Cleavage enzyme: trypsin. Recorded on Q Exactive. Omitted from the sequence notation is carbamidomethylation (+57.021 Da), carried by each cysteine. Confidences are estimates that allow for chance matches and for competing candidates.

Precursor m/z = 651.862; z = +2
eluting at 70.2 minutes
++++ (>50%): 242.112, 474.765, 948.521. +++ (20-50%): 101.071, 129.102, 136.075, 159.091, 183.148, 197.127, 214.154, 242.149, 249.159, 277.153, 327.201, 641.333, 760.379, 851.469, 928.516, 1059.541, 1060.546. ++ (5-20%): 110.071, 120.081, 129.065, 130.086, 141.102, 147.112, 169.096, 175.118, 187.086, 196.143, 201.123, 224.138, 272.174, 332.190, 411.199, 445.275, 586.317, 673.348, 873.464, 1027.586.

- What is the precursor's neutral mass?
  1301.709 Da, which is the difference m/z − 1.00728 multiplied by 2.

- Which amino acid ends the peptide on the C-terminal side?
  Arginine, R.

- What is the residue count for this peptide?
  13 residues.

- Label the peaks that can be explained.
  [(175.12, "y(1)"), (272.17, "y(2)"), (641.33, "y(6)"), (851.47, "y(8)"), (948.52, "y(9)"), (474.77, "y(9) 2+"), (242.11, "b(3)"), (101.07, "Q immonium")]

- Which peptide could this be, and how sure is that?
  SGPLPPLPGQSPR
Confidence: confident

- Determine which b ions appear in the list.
  b3.

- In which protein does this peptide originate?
  WASP actin nucleation promoting factor (WAS, A0A671WDW1), residues 330 to 342.